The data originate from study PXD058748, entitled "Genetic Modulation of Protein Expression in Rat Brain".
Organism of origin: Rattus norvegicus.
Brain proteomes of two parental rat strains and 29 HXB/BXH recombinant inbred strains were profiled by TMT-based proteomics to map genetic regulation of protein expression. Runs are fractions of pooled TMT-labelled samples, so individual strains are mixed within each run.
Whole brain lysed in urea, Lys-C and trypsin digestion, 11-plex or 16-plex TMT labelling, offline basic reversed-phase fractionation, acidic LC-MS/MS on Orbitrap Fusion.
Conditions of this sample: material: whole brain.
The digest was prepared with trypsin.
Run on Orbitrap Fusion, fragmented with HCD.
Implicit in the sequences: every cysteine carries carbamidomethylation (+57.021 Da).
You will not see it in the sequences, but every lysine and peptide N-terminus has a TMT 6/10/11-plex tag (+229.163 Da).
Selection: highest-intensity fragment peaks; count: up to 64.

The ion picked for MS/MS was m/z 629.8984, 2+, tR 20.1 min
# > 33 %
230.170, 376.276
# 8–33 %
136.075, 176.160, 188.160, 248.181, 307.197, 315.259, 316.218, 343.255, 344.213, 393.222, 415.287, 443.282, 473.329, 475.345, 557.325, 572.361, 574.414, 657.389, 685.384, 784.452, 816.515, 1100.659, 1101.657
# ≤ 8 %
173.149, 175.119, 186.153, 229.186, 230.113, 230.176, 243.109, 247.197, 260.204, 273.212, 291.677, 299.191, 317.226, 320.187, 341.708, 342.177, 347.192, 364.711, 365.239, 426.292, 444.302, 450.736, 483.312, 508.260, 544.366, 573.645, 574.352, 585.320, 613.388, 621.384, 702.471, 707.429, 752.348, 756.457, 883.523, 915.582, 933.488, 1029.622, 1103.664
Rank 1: NVNQVVK (confident)
Mods: only the fixed ones | Monoisotopic mass: 1257.7811 Da | Precursor error: +0.9 ppm | Intensity explained: 55% | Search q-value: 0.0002 | Source protein: Trafficking kinesin protein 1 (Trak1, A0A8I6AI05) | Order taken from the database: none
Ion assignments: 230.170 whole tag; 316.218 a1; 342.177 VNQ internal; 344.213 b1; 376.276 y1; 415.287 a2; 443.282 b2; 475.345 y2; 557.325 b3; 574.414 y3; 621.384 parent-NH3++; 657.389 a4; 685.384 b4; 702.471 y4; 756.457 a5; 784.452 b5; 816.515 y5; 883.523 b6; 915.582 y6